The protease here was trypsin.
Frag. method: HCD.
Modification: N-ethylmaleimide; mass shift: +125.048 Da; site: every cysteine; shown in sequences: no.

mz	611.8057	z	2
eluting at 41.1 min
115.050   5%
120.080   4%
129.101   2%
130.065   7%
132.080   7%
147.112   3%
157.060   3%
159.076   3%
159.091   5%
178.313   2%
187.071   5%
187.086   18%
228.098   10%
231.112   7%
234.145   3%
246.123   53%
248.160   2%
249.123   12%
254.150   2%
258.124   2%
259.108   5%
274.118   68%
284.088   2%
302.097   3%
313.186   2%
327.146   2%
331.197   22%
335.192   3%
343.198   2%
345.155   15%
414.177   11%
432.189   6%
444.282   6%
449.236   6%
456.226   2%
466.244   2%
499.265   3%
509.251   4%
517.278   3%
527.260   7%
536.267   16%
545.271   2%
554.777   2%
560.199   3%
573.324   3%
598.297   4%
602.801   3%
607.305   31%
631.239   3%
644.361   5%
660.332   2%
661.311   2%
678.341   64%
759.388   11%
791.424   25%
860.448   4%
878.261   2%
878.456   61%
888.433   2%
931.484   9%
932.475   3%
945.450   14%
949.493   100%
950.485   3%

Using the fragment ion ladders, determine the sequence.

A precursor at m/z 611.8057 with charge 2+ means a neutral mass of 1221.597 Da.

Start at 19.018 (water plus a proton) and follow the y series from the C-terminus:
y1 147.112: +128.094 = K
y2 248.160: +101.048 = T
y3 335.192: +87.032 = S
y4 449.236: +114.044 = N
y5 536.267: +87.031 = S
y6 607.305: +71.038 = A
y7 678.341: +71.036 = A
y8 791.424: +113.083 = L/I
y9 878.456: +87.032 = S
y10 949.493: +71.037 = A
From the final y ion to the whole peptide (MH+): 273.11 = a gap that could be S + W

Stepping through the b ions from the N-terminus, beginning from a proton (1.007):
b2 274.118: +273.111 = a gap that could be S + W
b3 345.155: +71.037 = A
b4 432.189: +87.034 = S
b5 545.271: +113.082 = L/I

Together the steps give <gap 273.111>ASLAASNSTK, with each open stretch written as its mass. L = Leu or Ile.

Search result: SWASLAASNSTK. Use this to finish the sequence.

- SW: calculated 273.111, observed 273.111
The whole peptide comes to 1221.599 Da, against 1221.597 measured.

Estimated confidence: almost certain, 99%
Identified fragments: 129.10 y1-18 | 147.11 y1 | 159.08 internal AS | 159.09 imm(W) | 246.12 a2 | 248.16 y2 | 258.12 internal WA | 274.12 b2 | 327.15 b3-18 | 335.19 y3 | 343.20 internal ASLA | 345.16 b3 | 414.18 b4-18 | 432.19 b4 | 449.24 y4 | 466.24 y10-18(2+) | 517.28 a5 | 527.26 b5-18 | 536.27 y5 | 545.27 b5 | 598.30 b6-18 | 602.80 parent-18(2+) | 607.31 y6 | 660.33 y7-18 | 661.31 y7-17 | 678.34 y7 | 791.42 y8 | 860.45 y9-18 | 878.46 y9 | 931.48 y10-18 | 932.48 y10-17 | 949.49 y10